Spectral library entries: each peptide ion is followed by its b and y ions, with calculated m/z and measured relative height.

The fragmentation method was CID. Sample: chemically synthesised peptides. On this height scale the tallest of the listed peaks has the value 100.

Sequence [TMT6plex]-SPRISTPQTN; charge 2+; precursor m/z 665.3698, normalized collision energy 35
BEGIN PEAKS
• m/z 234.108 intensiteit 5 "y2"
• m/z 317.202 intensiteit 19 "b1"
• m/z 362.167 intensiteit 1 "y3"
• m/z 385.740 intensiteit 4 "b5(2+)"
• m/z 414.255 intensiteit 6 "b2"
• m/z 436.264 intensiteit 18 "b6(2+)"
• m/z 458.746 intensiteit 3 "y8(2+)"
• m/z 459.220 intensiteit 36 "y4"
• m/z 484.790 intensiteit 6 "b7(2+)"
• m/z 507.272 intensiteit 3 "y9(2+)"
• m/z 548.819 intensiteit 72 "b8(2+)"
• m/z 560.267 intensiteit 12 "y5"
• m/z 570.356 intensiteit 12 "b3"
• m/z 599.343 intensiteit 100 "b9(2+)"
• m/z 647.299 intensiteit 82 "y6"
• m/z 683.440 intensiteit 10 "b4"
• m/z 760.384 intensiteit 2 "y7"
• m/z 770.472 intensiteit 8 "b5"
• m/z 871.520 intensiteit 35 "b6"
• m/z 916.485 intensiteit 2 "y8"
• m/z 1013.537 intensiteit 33 "y9"
• m/z 1096.631 intensiteit 21 "b8"
• m/z 1197.679 intensiteit 2 "b9"
END PEAKS

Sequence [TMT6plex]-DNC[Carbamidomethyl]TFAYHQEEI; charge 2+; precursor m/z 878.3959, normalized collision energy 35
BEGIN PEAKS
• m/z 345.197 intensiteit 5 "b1"
• m/z 459.240 intensiteit 1 "b2"
• m/z 518.246 intensiteit 3 "y4"
• m/z 619.271 intensiteit 11 "b3"
• m/z 655.305 intensiteit 14 "y5"
• m/z 683.806 intensiteit 55 "b9(2+)"
• m/z 720.318 intensiteit 4 "b4"
• m/z 748.327 intensiteit 61 "b10(2+)"
• m/z 812.849 intensiteit 100 "b11(2+)"
• m/z 818.368 intensiteit 8 "y6"
• m/z 867.387 intensiteit 6 "b5"
• m/z 889.405 intensiteit 2 "y7"
• m/z 938.424 intensiteit 28 "b6"
• m/z 1036.473 intensiteit 2 "y8"
• m/z 1101.487 intensiteit 45 "b7"
• m/z 1137.521 intensiteit 1 "y9"
• m/z 1238.546 intensiteit 23 "b8"
• m/z 1411.595 intensiteit 4 "y11"
END PEAKS

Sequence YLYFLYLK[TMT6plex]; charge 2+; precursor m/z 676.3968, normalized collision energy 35
BEGIN PEAKS
• m/z 277.155 intensiteit 6 "b2"
• m/z 376.276 intensiteit 100 "y1"
• m/z 440.218 intensiteit 16 "b3"
• m/z 456.791 intensiteit 6 "y5(2+)"
• m/z 489.360 intensiteit 65 "y2"
• m/z 538.323 intensiteit 16 "y6(2+)"
• m/z 587.286 intensiteit 29 "b4"
• m/z 594.865 intensiteit 7 "y7(2+)"
• m/z 652.423 intensiteit 75 "y3"
• m/z 700.370 intensiteit 30 "b5"
• m/z 765.507 intensiteit 26 "y4"
• m/z 863.434 intensiteit 41 "b6"
• m/z 912.576 intensiteit 19 "y5"
• m/z 976.518 intensiteit 52 "b7"
• m/z 1075.639 intensiteit 6 "y6"
END PEAKS

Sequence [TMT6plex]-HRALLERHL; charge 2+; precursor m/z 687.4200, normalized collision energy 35
BEGIN PEAKS
• m/z 269.161 intensiteit 16 "y2"
• m/z 367.229 intensiteit 5 "b1"
• m/z 425.262 intensiteit 33 "y3"
• m/z 426.259 intensiteit 6 "y7(2+)"
• m/z 475.293 intensiteit 8 "b6(2+)"
• m/z 504.309 intensiteit 2 "y8(2+)"
• m/z 523.330 intensiteit 16 "b2"
• m/z 553.343 intensiteit 100 "b7(2+)"
• m/z 594.367 intensiteit 4 "b3"
• m/z 621.873 intensiteit 96 "b8(2+)"
• m/z 667.389 intensiteit 10 "y5"
• m/z 780.473 intensiteit 4 "y6"
• m/z 820.535 intensiteit 5 "b5"
• m/z 851.510 intensiteit 16 "y7"
• m/z 949.578 intensiteit 38 "b6"
• m/z 1007.611 intensiteit 2 "y8"
• m/z 1105.679 intensiteit 16 "b7"
END PEAKS

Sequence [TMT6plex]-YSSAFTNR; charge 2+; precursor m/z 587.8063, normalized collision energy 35
BEGIN PEAKS
• m/z 175.119 intensiteit 14 "y1"
• m/z 289.162 intensiteit 6 "y2"
• m/z 390.210 intensiteit 5 "y3"
• m/z 393.234 intensiteit 41 "b1"
• m/z 480.266 intensiteit 20 "b2"
• m/z 537.278 intensiteit 12 "y4"
• m/z 567.298 intensiteit 25 "b3"
• m/z 608.315 intensiteit 15 "y5"
• m/z 638.335 intensiteit 77 "b4"
• m/z 695.347 intensiteit 26 "y6"
• m/z 782.379 intensiteit 97 "y7"
• m/z 785.403 intensiteit 100 "b5"
• m/z 886.451 intensiteit 54 "b6"
• m/z 1000.494 intensiteit 64 "b7"
END PEAKS

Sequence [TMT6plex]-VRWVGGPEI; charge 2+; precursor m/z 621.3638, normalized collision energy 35
BEGIN PEAKS
• m/z 329.239 intensiteit 4 "b1"
• m/z 358.197 intensiteit 8 "y3"
• m/z 385.747 intensiteit 4 "b4(2+)"
• m/z 414.258 intensiteit 5 "b5(2+)"
• m/z 415.219 intensiteit 3 "y4"
• m/z 442.769 intensiteit 9 "b6(2+)"
• m/z 472.240 intensiteit 2 "y5"
• m/z 485.340 intensiteit 6 "b2"
• m/z 491.295 intensiteit 21 "b7(2+)"
• m/z 555.817 intensiteit 100 "b8(2+)"
• m/z 571.309 intensiteit 2 "y6"
• m/z 671.419 intensiteit 3 "b3"
• m/z 757.388 intensiteit 2 "y7"
• m/z 770.487 intensiteit 9 "b4"
• m/z 827.509 intensiteit 8 "b5"
• m/z 884.530 intensiteit 13 "b6"
• m/z 913.489 intensiteit 7 "y8"
• m/z 1110.626 intensiteit 3 "b8"
END PEAKS

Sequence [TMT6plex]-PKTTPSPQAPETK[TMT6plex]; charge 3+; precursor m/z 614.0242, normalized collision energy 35
BEGIN PEAKS
• m/z 329.210 intensiteit 1 "b4(2+)"
• m/z 352.213 intensiteit 30 "y4(2+)"
• m/z 376.276 intensiteit 11 "y1"
• m/z 377.737 intensiteit 6 "b5(2+)"
• m/z 387.732 intensiteit 6 "y5(2+)"
• m/z 421.253 intensiteit 4 "b6(2+)"
• m/z 451.761 intensiteit 2 "y6(2+)"
• m/z 455.318 intensiteit 3 "b2"
• m/z 469.779 intensiteit 2 "b7(2+)"
• m/z 477.323 intensiteit 18 "y2"
• m/z 500.287 intensiteit 52 "y7(2+)"
• m/z 533.808 intensiteit 19 "b8(2+)"
• m/z 543.803 intensiteit 3 "y8(2+)"
• m/z 556.366 intensiteit 4 "b3"
• m/z 569.327 intensiteit 100 "b9(2+)"
• m/z 592.330 intensiteit 56 "y9(2+)"
• m/z 606.366 intensiteit 6 "y3"
• m/z 642.854 intensiteit 1 "y10(2+)"
• m/z 657.413 intensiteit 21 "b4"
• m/z 682.375 intensiteit 12 "b11(2+)"
• m/z 693.377 intensiteit 2 "y11(2+)"
• m/z 703.419 intensiteit 96 "y4"
• m/z 732.898 intensiteit 7 "b12(2+)"
• m/z 754.466 intensiteit 3 "b5"
• m/z 774.456 intensiteit 17 "y5"
• m/z 841.498 intensiteit 25 "b6"
• m/z 902.514 intensiteit 2 "y6"
• m/z 999.567 intensiteit 5 "y7"
• m/z 1066.609 intensiteit 3 "b8"
• m/z 1137.646 intensiteit 11 "b9"
• m/z 1183.652 intensiteit 1 "y9"
END PEAKS

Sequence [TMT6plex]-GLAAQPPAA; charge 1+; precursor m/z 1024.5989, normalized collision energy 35
BEGIN PEAKS
• m/z 355.198 intensiteit 3 "y4"
• m/z 400.276 intensiteit 5 "b2"
• m/z 471.313 intensiteit 10 "b3"
• m/z 542.350 intensiteit 15 "b4"
• m/z 670.409 intensiteit 100 "b5"
• m/z 767.461 intensiteit 4 "b6"
• m/z 935.551 intensiteit 7 "b8"
END PEAKS

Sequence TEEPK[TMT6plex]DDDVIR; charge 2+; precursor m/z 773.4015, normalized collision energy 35
BEGIN PEAKS
• m/z 231.098 intensiteit 1 "b2"
• m/z 288.203 intensiteit 1 "y2"
• m/z 360.140 intensiteit 2 "b3"
• m/z 387.271 intensiteit 33 "y3"
• m/z 465.243 intensiteit 1 "b6(2+)"
• m/z 502.298 intensiteit 42 "y4"
• m/z 545.309 intensiteit 3 "y7(2+)"
• m/z 593.835 intensiteit 100 "y8(2+)"
• m/z 617.325 intensiteit 40 "y5"
• m/z 629.804 intensiteit 7 "b9(2+)"
• m/z 658.356 intensiteit 52 "y9(2+)"
• m/z 686.346 intensiteit 9 "b10(2+)"
• m/z 722.878 intensiteit 14 "y10(2+)"
• m/z 732.352 intensiteit 20 "y6"
• m/z 814.451 intensiteit 9 "b5"
• m/z 929.478 intensiteit 33 "b6"
• m/z 1044.505 intensiteit 35 "b7"
• m/z 1089.610 intensiteit 1 "y7"
• m/z 1159.532 intensiteit 37 "b8"
• m/z 1186.663 intensiteit 5 "y8"
• m/z 1258.600 intensiteit 5 "b9"
• m/z 1315.706 intensiteit 4 "y9"
• m/z 1371.684 intensiteit 16 "b10"
END PEAKS

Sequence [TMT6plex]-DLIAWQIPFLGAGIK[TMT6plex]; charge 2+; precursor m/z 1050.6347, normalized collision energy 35
BEGIN PEAKS
• m/z 345.197 intensiteit 9 "b1"
• m/z 376.276 intensiteit 22 "y1"
• m/z 458.281 intensiteit 15 "b2"
• m/z 489.360 intensiteit 9 "y2"
• m/z 546.381 intensiteit 8 "y3"
• m/z 571.365 intensiteit 25 "b3"
• m/z 572.868 intensiteit 1 "y9(2+)"
• m/z 617.418 intensiteit 7 "y4"
• m/z 636.898 intensiteit 6 "y10(2+)"
• m/z 642.402 intensiteit 31 "b4"
• m/z 674.440 intensiteit 17 "y5"
• m/z 765.456 intensiteit 2 "y12(2+)"
• m/z 787.524 intensiteit 8 "y6"
• m/z 821.998 intensiteit 11 "y13(2+)"
• m/z 828.482 intensiteit 24 "b5"
• m/z 878.540 intensiteit 6 "y14(2+)"
• m/z 934.592 intensiteit 5 "y7"
• m/z 956.540 intensiteit 59 "b6"
• m/z 1031.645 intensiteit 100 "y8"
• m/z 1069.624 intensiteit 38 "b7"
• m/z 1144.729 intensiteit 28 "y9"
• m/z 1272.788 intensiteit 14 "y10"
• m/z 1313.745 intensiteit 2 "b9"
• m/z 1426.830 intensiteit 5 "b10"
• m/z 1458.867 intensiteit 12 "y11"
• m/z 1483.851 intensiteit 1 "b11"
• m/z 1529.904 intensiteit 12 "y12"
• m/z 1554.888 intensiteit 1 "b12"
• m/z 1642.988 intensiteit 2 "y13"
• m/z 1724.994 intensiteit 5 "b14"
• m/z 1756.072 intensiteit 1 "y14"
END PEAKS

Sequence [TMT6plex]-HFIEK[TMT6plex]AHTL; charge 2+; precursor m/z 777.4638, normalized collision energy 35
BEGIN PEAKS
• m/z 367.229 intensiteit 28 "b1"
• m/z 370.208 intensiteit 6 "y3"
• m/z 441.246 intensiteit 3 "y4"
• m/z 514.298 intensiteit 24 "b2"
• m/z 520.819 intensiteit 1 "y7(2+)"
• m/z 557.345 intensiteit 25 "b5(2+)"
• m/z 592.863 intensiteit 47 "b6(2+)"
• m/z 594.353 intensiteit 5 "y8(2+)"
• m/z 627.382 intensiteit 22 "b3"
• m/z 661.393 intensiteit 100 "b7(2+)"
• m/z 711.917 intensiteit 78 "b8(2+)"
• m/z 756.424 intensiteit 33 "b4"
• m/z 798.503 intensiteit 24 "y5"
• m/z 927.546 intensiteit 22 "y6"
• m/z 1040.630 intensiteit 29 "y7"
• m/z 1113.682 intensiteit 14 "b5"
• m/z 1184.719 intensiteit 20 "b6"
• m/z 1187.699 intensiteit 43 "y8"
END PEAKS